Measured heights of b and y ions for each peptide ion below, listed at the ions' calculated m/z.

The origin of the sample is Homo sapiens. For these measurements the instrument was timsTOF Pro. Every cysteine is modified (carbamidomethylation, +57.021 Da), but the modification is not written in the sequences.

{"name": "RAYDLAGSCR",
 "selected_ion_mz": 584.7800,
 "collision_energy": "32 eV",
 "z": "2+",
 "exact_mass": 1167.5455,
 "mzs": [506.236, 550.240, 619.320, 663.324, 690.357, 747.378, 941.415, 1012.452],
 "intensities": [752, 482, 705, 129, 118, 447, 999, 235],
 "assignment": ["b4", "y5", "b5", "y6", "b6", "b7", "y8", "y9"]}

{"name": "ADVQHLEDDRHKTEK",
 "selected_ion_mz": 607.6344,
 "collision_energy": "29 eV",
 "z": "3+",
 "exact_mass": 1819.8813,
 "mzs": [399.733, 457.246, 579.281, 635.823, 704.352, 722.850, 768.382, 793.384, 817.916, 908.411, 913.485, 1270.639],
 "intensities": [999, 641, 703, 666, 506, 654, 814, 567, 419, 160, 123, 308],
 "assignment": ["y6++", "y7++", "y9++", "y10++", "y11++", "b12++", "y12++", "b7", "y13++", "b8", "y7", "y10"]}

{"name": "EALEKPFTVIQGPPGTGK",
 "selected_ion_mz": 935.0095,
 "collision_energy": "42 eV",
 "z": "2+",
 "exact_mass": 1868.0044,
 "mzs": [201.087, 314.171, 443.214, 459.256, 556.309, 571.309, 613.330, 741.389, 815.430, 854.473, 1015.546, 1298.710],
 "intensities": [999, 416, 593, 250, 104, 437, 583, 312, 135, 229, 125, 375],
 "assignment": ["b2", "b3", "b4", "y5", "y6", "b5", "y7", "y8", "b7", "y9", "b9", "y13"]}

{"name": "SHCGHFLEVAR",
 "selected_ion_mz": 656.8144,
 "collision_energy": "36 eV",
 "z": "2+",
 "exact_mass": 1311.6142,
 "mzs": [225.098, 345.224, 385.129, 442.150, 474.267, 579.209, 587.351, 726.278, 734.420, 871.478, 928.500, 1088.531, 1138.510],
 "intensities": [386, 169, 999, 302, 107, 173, 182, 124, 200, 120, 209, 93, 240],
 "assignment": ["b2", "y3", "b3", "b4", "y4", "b5", "y5", "b6", "y6", "y7", "y8", "y9", "b10"]}

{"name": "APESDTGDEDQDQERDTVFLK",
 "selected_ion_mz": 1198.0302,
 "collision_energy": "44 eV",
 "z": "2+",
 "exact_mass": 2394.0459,
 "mzs": [260.197, 601.246, 607.381, 658.268, 773.295, 878.509, 1135.611, 1145.423, 1250.638],
 "intensities": [999, 526, 368, 263, 342, 657, 342, 368, 473],
 "assignment": ["y2", "b6", "y5", "b7", "b8", "y7", "y9", "b11", "y10"]}